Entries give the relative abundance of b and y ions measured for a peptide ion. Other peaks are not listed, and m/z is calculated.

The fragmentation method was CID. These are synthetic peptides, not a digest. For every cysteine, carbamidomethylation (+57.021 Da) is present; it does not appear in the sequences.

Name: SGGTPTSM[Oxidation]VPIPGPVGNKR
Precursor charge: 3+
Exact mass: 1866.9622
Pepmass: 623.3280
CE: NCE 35
  [783.4271, 1000] (y15++)
  [412.7405, 264] (y8++)
  [824.4737, 97] (y8)
  [517.8089, 87] (y10++)
  [303.1299, 80] (b4)
  [303.2139, 80] (y2)
  [588.2624, 56] (b7)
  [862.4616, 50] (y17++)
  [735.2978, 48] (b8)
  [834.3662, 46] (b9)
  [684.3768, 39] (y13++)
  [501.2303, 38] (b6)
  [1044.5031, 34] (b11)
  [734.9007, 32] (y14++)
  [567.3431, 32] (y11++)
  [417.2568, 27] (y3)
  [847.4326, 25] (b18++)
  [670.3995, 24] (y6)
  [640.8608, 24] (y12++)
  [573.3467, 21] (y5)
  [335.7034, 18] (y6++)
  [727.4210, 16] (y7)
  [474.2783, 15] (y4)
  [202.0822, 14] (b3)
  [1034.6106, 10] (y10)
  [364.2141, 9] (y7++)
  [937.5578, 8] (y9)
  [931.4189, 6] (b10)
  [209.1321, 4] (y3++)
  [175.1190, 4] (y1)
  [287.1770, 3] (y5++)
  [1198.5773, 2] (b13)
  [1468.7941, 1] (y14)

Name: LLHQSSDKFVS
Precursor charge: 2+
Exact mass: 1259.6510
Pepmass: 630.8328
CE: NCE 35
  [578.3115, 1000] (b10++)
  [528.7773, 351] (b9++)
  [517.7487, 330] (y9++)
  [1056.5472, 81] (b9)
  [909.4789, 70] (b8)
  [769.3727, 65] (y7)
  [455.2431, 61] (b8++)
  [364.2343, 59] (b3)
  [492.2929, 40] (b4)
  [781.3839, 40] (b7)
  [574.2908, 28] (y10++)
  [897.4312, 26] (y8)
  [595.3086, 26] (y5)
  [480.2816, 20] (y4)
  [682.3406, 20] (y6)
  [1034.4901, 18] (y9)
  [205.1183, 15] (y2)
  [666.3569, 10] (b6)
  [352.1867, 7] (y3)
  [1155.6157, 7] (b10)
  [227.1754, 5] (b2)
  [449.2193, 5] (y8++)
  [391.1956, 3] (b7++)
  [298.1579, 3] (y5++)
  [385.1900, 2] (y7++)
  [290.1661, 1] (b5++)
  [1147.5742, 1] (y10)

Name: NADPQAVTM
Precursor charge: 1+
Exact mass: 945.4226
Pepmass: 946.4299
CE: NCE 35
  [696.3311, 1000] (b7)
  [797.3788, 260] (b8)
  [646.3229, 187] (y6)
  [597.2627, 98] (b6)
  [761.3498, 35] (y7)
  [526.2256, 20] (b5)
  [832.3869, 7] (y8)
  [549.2701, 4] (y5)
  [398.1670, 3] (b4)
  [301.1143, 3] (b3)
  [421.2115, 2] (y4)
  [350.1744, 1] (y3)

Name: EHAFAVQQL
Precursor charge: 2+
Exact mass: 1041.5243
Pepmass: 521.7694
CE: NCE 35
  [456.2221, 1000] (b8++)
  [655.3198, 813] (b6)
  [783.3784, 543] (b7)
  [388.2191, 426] (y3)
  [260.1605, 263] (y2)
  [392.1928, 255] (b7++)
  [243.1108, 159] (b4++)
  [556.2514, 145] (b5)
  [911.4370, 118] (b8)
  [487.2875, 100] (y4)
  [485.2143, 89] (b4)
  [558.3246, 66] (y5)
  [338.1459, 34] (b3)
  [328.1635, 27] (b6++)
  [267.1088, 23] (b2)
  [705.3930, 22] (y6)
  [776.4301, 19] (y7)
  [913.4890, 5] (y8)

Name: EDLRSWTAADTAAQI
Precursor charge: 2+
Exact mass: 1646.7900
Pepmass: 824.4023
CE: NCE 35
  [758.8550, 1000] (b14++)
  [1030.4952, 326] (b9)
  [1388.6440, 292] (b13)
  [694.8257, 246] (b13++)
  [1317.6069, 245] (b12)
  [760.3835, 228] (y8)
  [1145.5222, 223] (b10)
  [959.4581, 216] (b8)
  [659.3071, 200] (b12++)
  [787.3734, 161] (b6)
  [618.3093, 136] (y6)
  [1246.5698, 133] (b11)
  [702.3675, 132] (y13++)
  [888.4210, 129] (b7)
  [689.3464, 112] (y7)
  [861.4312, 95] (y9)
  [623.7886, 73] (b11++)
  [1134.5426, 65] (y11)
  [514.2620, 64] (b4)
  [503.2824, 62] (y5)
  [331.1976, 59] (y3)
  [601.2940, 53] (b5)
  [260.1605, 43] (y2)
  [402.2347, 29] (y4)
  [1047.5105, 12] (y10)
  [1516.7026, 4] (b14)
  [1403.7278, 3] (y13)
  [1290.6437, 3] (y12)
  [444.7141, 3] (b7++)
  [245.0768, 2] (b2)

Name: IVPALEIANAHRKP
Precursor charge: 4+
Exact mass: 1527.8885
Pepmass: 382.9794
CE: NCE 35
  [439.5860, 1000] (y12+++)
  [453.7670, 804] (y8++)
  [518.2883, 361] (y9++)
  [397.2250, 225] (y7++)
  [494.3337, 165] (b5)
  [302.8471, 144] (y8+++)
  [213.1598, 87] (b2)
  [623.3763, 81] (b6)
  [345.8613, 50] (y9+++)
  [361.7065, 27] (y6++)
  [310.2125, 19] (b3)
  [472.6088, 17] (y13+++)
  [537.3256, 10] (y4)
  [574.8304, 8] (y10++)
  [304.6850, 7] (y5++)
  [134.0938, 4] (y3+++)
  [381.2496, 4] (b4)
  [400.2667, 3] (y3)
  [269.1664, 2] (y4++)
  [736.4603, 2] (b7)
  [407.2350, 2] (y11+++)
  [610.3489, 2] (y11++)
  [116.0706, 2] (y1)
  [265.1524, 1] (y7+++)
  [471.9490, 1] (b13+++)
  [244.1656, 1] (y2)
  [429.2507, 1] (b12+++)
  [608.3627, 1] (y5)
  [179.7800, 1] (y4+++)
  [793.4427, 1] (y7)
  [383.5560, 1] (y10+++)
  [565.3218, 1] (b11++)
  [658.8753, 1] (y12++)
  [707.4199, 1] (b13++)

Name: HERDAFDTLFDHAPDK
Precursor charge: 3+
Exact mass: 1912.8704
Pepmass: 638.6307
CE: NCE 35
  [884.3897, 1000] (b15++)
  [778.3499, 868] (b13++)
  [829.3839, 662] (y7)
  [522.2615, 630] (y9++)
  [543.2542, 606] (b9++)
  [486.7121, 531] (b8++)
  [871.3693, 447] (b7)
  [436.1883, 415] (b7++)
  [674.3018, 395] (b11++)
  [742.8313, 389] (b12++)
  [359.1925, 367] (y3)
  [567.2885, 311] (y5)
  [682.3155, 269] (y6)
  [430.2296, 202] (y4)
  [616.7884, 194] (b10++)
  [826.8762, 179] (b14++)
  [415.1956, 142] (y7++)
  [471.7376, 126] (y8++)
  [1043.5156, 125] (y9)
  [756.3423, 123] (b6)
  [942.4680, 116] (y8)
  [1085.5011, 97] (b9)
  [972.4170, 81] (b8)
  [1347.5964, 81] (b11)
  [538.2368, 81] (b4)
  [888.9130, 74] (y15++)
  [688.8277, 73] (y12++)
  [609.2739, 65] (b5)
  [746.3412, 55] (y13++)
  [284.1479, 53] (y5++)
  [262.1397, 51] (y2)
  [579.7749, 41] (y10++)
  [378.6748, 37] (b6++)
  [824.3917, 32] (y14++)
  [269.6221, 31] (b4++)
  [1232.5695, 27] (b10)
  [305.1406, 26] (b5++)
  [267.1088, 23] (b2)
  [653.3091, 18] (y11++)
  [423.2099, 17] (b3)
  [1158.5426, 15] (y10)
  [212.1086, 11] (b3++)
  [1376.6481, 7] (y12)
  [1305.6110, 6] (y11)
  [1491.6750, 2] (y13)
  [1484.6553, 2] (b12)
  [1555.6924, 1] (b13)

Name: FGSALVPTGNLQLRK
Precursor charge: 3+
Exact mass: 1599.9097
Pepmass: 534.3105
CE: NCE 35
  [698.9172, 1000] (y13++)
  [563.3406, 679] (y10++)
  [513.8063, 657] (y9++)
  [619.8826, 547] (y11++)
  [727.4279, 462] (y14++)
  [727.9094, 462] (b14++)
  [655.4012, 430] (y12++)
  [476.2504, 120] (b5)
  [205.0972, 104] (b2)
  [575.3188, 79] (b6)
  [292.1292, 73] (b3)
  [672.3715, 62] (b7)
  [363.1663, 60] (b4)
  [329.2239, 17] (y5++)
  [657.4406, 17] (y5)
  [1026.6055, 14] (y9)
  [773.4192, 10] (b8)
  [544.3566, 10] (y4)
  [465.2800, 9] (y8++)
  [416.2980, 7] (y3)
  [386.2454, 7] (y6++)
  [303.2139, 5] (y2)
  [771.4835, 4] (y6)
  [830.4407, 3] (b9)
  [828.5050, 2] (y7)
  [944.4836, 2] (b10)
  [152.1106, 1] (y2++)
  [208.6526, 1] (y3++)
  [929.5527, 1] (y8)
  [1125.6738, 1] (y10)